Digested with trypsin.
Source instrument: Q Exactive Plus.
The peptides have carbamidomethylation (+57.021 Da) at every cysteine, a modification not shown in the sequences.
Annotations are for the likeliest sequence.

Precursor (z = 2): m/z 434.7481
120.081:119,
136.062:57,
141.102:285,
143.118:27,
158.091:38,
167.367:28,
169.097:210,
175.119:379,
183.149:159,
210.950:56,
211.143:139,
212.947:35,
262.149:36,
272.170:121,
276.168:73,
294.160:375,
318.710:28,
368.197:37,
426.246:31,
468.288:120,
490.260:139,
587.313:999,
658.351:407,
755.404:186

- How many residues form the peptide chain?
  The peptide has 8 residues.

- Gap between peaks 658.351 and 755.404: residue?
  The spacing comes out at 97.053. That corresponds to proline (P), residue mass 97.053.

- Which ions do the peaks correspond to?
  175.119: y1 +R; 490.260: y4 +SID; 587.313: y5 +P; 294.160: y5++; 658.351: y6 +A; 755.404: y7 +P; 211.143: b2 +LP; 158.091: y1-NH3; 183.149: a2; 141.102: internal PA-CO; 169.097: internal PA

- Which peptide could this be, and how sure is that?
  * LPAPSIDR [high, 99%]

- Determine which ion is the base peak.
  The m/z 587.313 peak is y5, meaning the last 5 residues (PSIDR), charge 1+.

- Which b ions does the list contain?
  b2.

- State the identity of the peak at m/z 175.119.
  That peak, m/z 175.119, is y1: the last residue (R), charge 1+.

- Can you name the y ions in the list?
  y1, y4, y5, y6 and y7.